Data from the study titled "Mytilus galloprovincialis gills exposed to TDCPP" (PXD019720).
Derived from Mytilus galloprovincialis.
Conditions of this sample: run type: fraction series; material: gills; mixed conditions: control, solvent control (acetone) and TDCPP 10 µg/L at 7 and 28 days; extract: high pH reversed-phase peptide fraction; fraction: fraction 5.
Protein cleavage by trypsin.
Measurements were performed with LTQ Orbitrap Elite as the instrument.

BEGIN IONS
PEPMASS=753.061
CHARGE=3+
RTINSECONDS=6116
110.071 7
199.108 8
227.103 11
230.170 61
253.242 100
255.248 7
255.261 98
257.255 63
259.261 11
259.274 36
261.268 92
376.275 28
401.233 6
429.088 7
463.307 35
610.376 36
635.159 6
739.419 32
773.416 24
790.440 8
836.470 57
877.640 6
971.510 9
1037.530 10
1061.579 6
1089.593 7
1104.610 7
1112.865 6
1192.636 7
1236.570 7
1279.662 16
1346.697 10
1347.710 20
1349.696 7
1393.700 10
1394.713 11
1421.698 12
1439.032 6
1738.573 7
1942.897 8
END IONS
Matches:
1. (+229.16)-FQREPTTMSNPEFSK(+229.16) 0.99
Modifications: a TMT 6/10/11-plex tag on the N-terminus and a TMT 6/10/11-plex tag on K15 | Calculated monoisotopic mass: 2256.1614 Da | Intensity explained: 36% | Backbone bonds with an ion: 7 of 14 | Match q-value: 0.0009 | Protein match: Uncharacterized protein (MGAL_10B044163, A0A8B6CM42)
Assigned peaks:
- 230.170: intact tag
- 836.470: y5+
- 610.376: y3+
- 463.307: y2+
- 739.419: y4+
- 376.275: y1+
- 773.416: b4-NH3+
- 1421.698: b10+
- 1394.713: a10+ isotope
- 1393.700: a10+
- 971.510: b6-NH3+
- 790.440: b4+
- 1089.593: b7+